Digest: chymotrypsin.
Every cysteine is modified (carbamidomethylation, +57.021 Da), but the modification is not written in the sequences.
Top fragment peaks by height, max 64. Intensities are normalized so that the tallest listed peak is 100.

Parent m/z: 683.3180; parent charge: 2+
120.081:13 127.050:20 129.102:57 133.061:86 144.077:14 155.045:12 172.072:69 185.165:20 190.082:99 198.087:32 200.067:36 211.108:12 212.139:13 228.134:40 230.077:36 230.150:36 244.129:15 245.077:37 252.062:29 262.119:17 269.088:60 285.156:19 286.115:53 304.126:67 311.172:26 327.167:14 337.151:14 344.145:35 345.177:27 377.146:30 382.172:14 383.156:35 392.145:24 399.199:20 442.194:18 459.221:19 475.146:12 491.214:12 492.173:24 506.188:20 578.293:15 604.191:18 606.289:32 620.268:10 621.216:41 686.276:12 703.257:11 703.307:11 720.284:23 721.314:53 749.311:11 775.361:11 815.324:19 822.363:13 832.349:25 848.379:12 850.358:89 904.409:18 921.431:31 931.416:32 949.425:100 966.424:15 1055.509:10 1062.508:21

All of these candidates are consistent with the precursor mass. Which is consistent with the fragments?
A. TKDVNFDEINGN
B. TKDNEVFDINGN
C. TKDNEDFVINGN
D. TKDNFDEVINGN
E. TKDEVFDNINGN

TKDNFDEVINGN, candidate D. The counts of b and y ions that match are 7 for A, 8 for B, 9 for C, 11 for D and 7 for E.

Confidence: confident
Peak identities: {"b8": 949.425, "y2": 190.082, "b7": 850.358, "y1": 133.061, "y2-H2O": 172.072, "y3": 304.126, "y3-H2O": 286.115, "b6": 721.314, "int. IN": 228.134, "int. DE": 245.077, "b2": 230.150, "int. DN": 230.077, "int. DEV": 344.145, "b5": 606.289, "b8-H2O": 931.416, "a8": 921.431, "int. DNF": 377.146, "b3": 345.177, "b7-H2O": 832.349, "int. DNFD": 492.173, "int. FDE": 392.145, "b9": 1062.508, "y4-H2O": 399.199, "int. NFDE": 506.188, "b4": 459.221, "int. ING": 285.156, "b4-NH3": 442.194, "int. NF": 262.119, "a5": 578.293, "int. KD": 244.129, "b3-H2O": 327.167, "a7": 822.363, "b2-H2O": 212.139, "imm. F": 120.081, "int. FDEV": 491.214, "b6-H2O": 703.307}